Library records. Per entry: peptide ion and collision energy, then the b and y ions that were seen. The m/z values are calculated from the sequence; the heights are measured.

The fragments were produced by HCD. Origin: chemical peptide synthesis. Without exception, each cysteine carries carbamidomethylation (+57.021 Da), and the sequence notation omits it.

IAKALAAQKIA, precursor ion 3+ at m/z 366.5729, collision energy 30
```
185.1284 94 "b2"
313.2234 31 "b3"
384.2605 100 "b4"
457.2951 26 "y9^2"
459.2926 54 "y4"
492.8137 27 "y10^2"
497.3446 21 "b5"
530.3297 100 "y5"
568.3817 19 "b6"
601.3668 77 "y6"
639.4188 26 "b7"
714.4509 36 "y7"
785.4880 62 "y8"
```

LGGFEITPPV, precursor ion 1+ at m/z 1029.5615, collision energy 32
```
171.1128 3 "b2"
215.1390 29 "y2"
228.1343 2 "b3"
312.1918 100 "y3"
375.2027 4 "b4"
413.2395 9 "y4"
504.2453 10 "b5"
617.3293 3 "b6"
718.3770 7 "b7"
815.4298 3 "b8"
```

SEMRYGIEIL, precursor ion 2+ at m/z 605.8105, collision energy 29
```
132.1019 32 "y1"
217.0819 5 "b2"
245.1860 13 "y2"
419.1998 2 "b7^2"
483.7211 9 "b8^2"
504.2235 4 "b4"
540.2631 2 "b9^2"
724.3083 6 "b6"
837.3923 19 "b7"
966.4349 100 "b8"
994.5390 5 "y8"
```

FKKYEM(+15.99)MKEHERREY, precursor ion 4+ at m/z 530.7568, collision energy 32
```
276.1707 14 "b2"
312.1666 8 "y4^2"
445.2174 11 "y6^2"
475.5518 5 "y10^3"
509.7387 8 "y7^2"
518.5660 5 "y11^3"
572.9205 22 "y12^3"
573.7861 14 "y8^2"
603.9678 5 "b13^3"
615.6188 100 "y13^3"
616.2961 70 "b9^2"
639.3064 11 "y9^2"
658.3171 27 "y14^3"
712.8241 5 "y10^2"
777.3454 8 "y11^2"
858.8771 11 "y12^2"
```

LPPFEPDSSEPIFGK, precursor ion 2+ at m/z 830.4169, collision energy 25
```
147.1128 1 "y1"
204.1343 3 "y2"
211.1441 16 "b2"
308.1969 2 "b3"
351.2027 5 "y3"
455.2653 2 "b4"
561.3395 6 "y5"
584.3079 17 "b5"
725.3484 20 "y13^2"
773.8748 100 "y14^2"
864.4462 3 "y8"
1076.5259 29 "y10"
1099.4943 3 "b10"
1196.5470 1 "b11"
1205.5685 4 "y11"
1309.6311 2 "b12"
1352.6368 2 "y12"
1449.6897 36 "y13"
1456.6995 2 "b13"
```

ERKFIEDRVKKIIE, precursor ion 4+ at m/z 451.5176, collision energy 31
```
148.0604 100 "y1"
261.1445 32 "y2"
281.1608 12 "b4^2"
286.1510 29 "b2"
337.7029 6 "b5^2"
358.8612 4 "b8^3"
365.2471 11 "y6^2"
402.2242 15 "b6^2"
414.2459 26 "b3"
414.9187 6 "y10^3"
443.2976 68 "y7^2"
459.7376 68 "b7^2"
463.9415 4 "y11^3"
477.2806 24 "b11^3"
500.8111 16 "y8^2"
502.3235 3 "y4"
506.6399 4 "y12^3"
514.9753 55 "b12^3"
552.6700 52 "b13^3"
558.6735 6 "y13^3"
561.3143 9 "b4"
565.3324 55 "y9^2"
621.8745 32 "y10^2"
630.4185 15 "y5"
651.3699 14 "b10^2"
674.3984 17 "b5"
695.4086 4 "y11^2"
715.4174 23 "b11^2"
729.4869 83 "y6"
771.9594 15 "b12^2"
803.4410 100 "b6"
885.5880 31 "y7"
918.4680 40 "b7"
```

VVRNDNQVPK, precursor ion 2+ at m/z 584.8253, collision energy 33
```
147.1128 12 "y1"
199.1441 2 "b2"
244.1656 100 "y2"
343.2340 3 "y3"
349.6826 9 "b6^2"
355.2452 2 "b3"
413.7119 20 "b7^2"
463.2462 1 "b8^2"
469.2881 1 "b4"
584.3151 20 "b5"
585.3355 46 "y5"
698.3580 15 "b6"
826.4166 57 "b7"
925.4850 77 "b8"
```

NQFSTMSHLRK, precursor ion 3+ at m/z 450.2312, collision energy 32
```
147.1128 6 "y1"
243.1088 17 "b2"
277.1821 8 "y4^2"
303.2139 7 "y2"
320.6981 14 "y5^2"
386.2184 21 "y6^2"
390.1772 4 "b3"
416.2980 17 "y3"
436.7422 33 "y7^2"
480.2582 100 "y8^2"
553.3569 17 "y4"
553.7924 36 "y9^2"
640.3889 38 "y5"
771.4294 23 "y6"
872.4771 11 "y7"
959.5091 8 "y8"
```

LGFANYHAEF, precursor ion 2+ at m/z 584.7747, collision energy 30
```
166.0863 95 "y1"
171.1128 51 "b2"
295.1288 4 "y2"
318.1812 37 "b3"
389.2183 10 "b4"
402.1954 4 "b7^2"
426.1878 3 "y7^2"
437.7140 12 "b8^2"
499.7220 24 "y8^2"
502.2352 9 "b9^2"
503.2249 51 "y4"
666.2882 24 "y5"
780.3311 57 "y6"
803.3835 5 "b7"
851.3682 92 "y7"
874.4206 13 "b8"
998.4366 43 "y8"
1003.4632 12 "b9"
1055.4581 100 "y9"
```

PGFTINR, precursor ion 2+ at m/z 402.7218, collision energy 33
```
155.0815 32 "b2"
175.1190 22 "y1"
289.1619 6 "y2"
302.1499 4 "b3"
402.2459 15 "y3"
503.2936 31 "y4"
650.3621 30 "y5"
707.3835 100 "y6"
```

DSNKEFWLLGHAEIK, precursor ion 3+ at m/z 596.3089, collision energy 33
```
147.1128 27 "y1"
203.0663 8 "b2"
260.1969 36 "y2"
299.1714 15 "y5^2"
317.1092 3 "b3"
327.6821 19 "y6^2"
384.2242 25 "y7^2"
389.2395 7 "y3"
440.7662 7 "y8^2"
445.2041 11 "b4"
454.2009 9 "b7^2"
460.2766 23 "y4"
510.7429 3 "b8^2"
533.8058 4 "y9^2"
574.2467 17 "b5"
597.3355 21 "y5"
607.3400 3 "y10^2"
654.3569 100 "y6"
664.3251 8 "b11^2"
671.8613 5 "y11^2"
699.8437 7 "b12^2"
721.3151 46 "b6"
735.9088 8 "y12^2"
764.3650 27 "b13^2"
767.4410 84 "y7"
792.9303 3 "y13^2"
820.9070 2 "b14^2"
880.5251 25 "y8"
907.3945 42 "b7"
1020.4785 19 "b8"
1066.6044 5 "y9"
1133.5626 2 "b9"
1190.5841 2 "b10"
1213.6729 2 "y10"
```